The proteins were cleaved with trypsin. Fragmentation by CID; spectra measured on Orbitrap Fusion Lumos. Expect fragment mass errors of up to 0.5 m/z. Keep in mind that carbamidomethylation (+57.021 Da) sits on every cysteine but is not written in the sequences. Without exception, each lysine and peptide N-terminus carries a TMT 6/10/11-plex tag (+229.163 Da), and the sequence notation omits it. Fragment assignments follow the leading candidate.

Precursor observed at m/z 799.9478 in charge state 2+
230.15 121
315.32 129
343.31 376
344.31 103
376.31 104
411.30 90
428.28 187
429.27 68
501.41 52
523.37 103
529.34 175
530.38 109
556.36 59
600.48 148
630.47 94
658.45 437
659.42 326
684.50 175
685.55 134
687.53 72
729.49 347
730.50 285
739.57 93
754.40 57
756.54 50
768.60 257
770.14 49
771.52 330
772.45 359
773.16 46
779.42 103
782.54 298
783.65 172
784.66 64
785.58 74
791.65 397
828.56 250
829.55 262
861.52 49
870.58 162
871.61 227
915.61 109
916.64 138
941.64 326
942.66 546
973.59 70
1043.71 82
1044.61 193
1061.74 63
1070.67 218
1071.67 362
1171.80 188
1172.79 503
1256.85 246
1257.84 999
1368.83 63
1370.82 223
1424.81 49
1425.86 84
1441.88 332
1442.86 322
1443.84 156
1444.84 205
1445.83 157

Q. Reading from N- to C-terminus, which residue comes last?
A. Arginine [R].

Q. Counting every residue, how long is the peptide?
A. Number of residues: 13.

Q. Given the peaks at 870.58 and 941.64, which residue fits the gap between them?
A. The gap comes to 71.06. The residue that fits is alanine (A), residue mass 71.04.

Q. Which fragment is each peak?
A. {"y4": 428.28, "y5": 556.36, "y7": 684.50, "y8": 771.52, "y9": 870.58, "y10": 941.64, "y11": 1070.67, "y12": 1256.85, "b1": 343.31, "b2": 529.34, "b3": 658.45, "b4": 729.49, "b5": 828.56, "b6": 915.61, "b8": 1043.71, "b9": 1171.80, "b12": 1424.81, "y4-NH3": 411.30, "y8-NH3": 754.40, "a1": 315.32, "a2": 501.41, "a3": 630.47, "y4 iso1": 429.27}

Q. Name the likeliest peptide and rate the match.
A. LWEAVSGAQPVGR
Estimated probability: 99%
Runners-up: none found